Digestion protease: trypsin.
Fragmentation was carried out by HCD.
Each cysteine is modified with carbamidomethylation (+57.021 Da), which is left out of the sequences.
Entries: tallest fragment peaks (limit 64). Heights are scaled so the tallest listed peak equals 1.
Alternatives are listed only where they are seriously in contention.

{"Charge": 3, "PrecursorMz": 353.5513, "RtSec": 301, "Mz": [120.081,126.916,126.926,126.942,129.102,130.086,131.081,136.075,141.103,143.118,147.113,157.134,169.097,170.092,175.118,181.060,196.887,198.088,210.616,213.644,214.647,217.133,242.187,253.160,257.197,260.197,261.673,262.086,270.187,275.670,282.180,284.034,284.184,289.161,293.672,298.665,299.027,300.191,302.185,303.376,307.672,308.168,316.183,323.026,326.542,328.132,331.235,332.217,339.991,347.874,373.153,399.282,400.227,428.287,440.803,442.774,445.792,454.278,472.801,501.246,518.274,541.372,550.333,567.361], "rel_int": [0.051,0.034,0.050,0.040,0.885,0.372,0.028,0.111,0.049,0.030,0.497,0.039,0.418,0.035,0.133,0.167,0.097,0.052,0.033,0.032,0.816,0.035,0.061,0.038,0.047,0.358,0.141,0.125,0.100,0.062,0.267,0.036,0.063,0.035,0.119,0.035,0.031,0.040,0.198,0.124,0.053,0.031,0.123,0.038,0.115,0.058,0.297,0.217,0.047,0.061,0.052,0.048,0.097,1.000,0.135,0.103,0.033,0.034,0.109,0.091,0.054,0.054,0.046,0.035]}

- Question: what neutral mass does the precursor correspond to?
  With 1.00728 as the proton mass, (m/z − 1.00728) × 3 = 1057.632 Da.

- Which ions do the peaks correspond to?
  147.113 is y1 | 260.197 is y2 | 331.235 is y3 | 428.287 is y4 | 214.647 is y4^2 | 541.372 is y5 | 399.282 is y7^2 | 472.801 is y8^2 | 262.086 is b2 | 518.274 is b4 | 316.183 is b5^2 | 400.227 is b7^2 | 129.102 is y1-18 | 130.086 is y1-17 | 242.187 is y2-18 | 440.803 is y8-64^2 | 198.088 is b2-64 | 373.153 is b3-17 | 454.278 is b4-64 | 501.246 is b4-17 | 567.361 is b5-64 | 307.672 is b5-17^2 | 332.217 is prec-64^3 | 347.874 is prec-17^3 | 141.103 is internal-PA-28 | 169.097 is internal-PA | 257.197 is internal-KK | 282.180 is internal-LPA

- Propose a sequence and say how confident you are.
  NM[+15.9949]KKLPALK, confident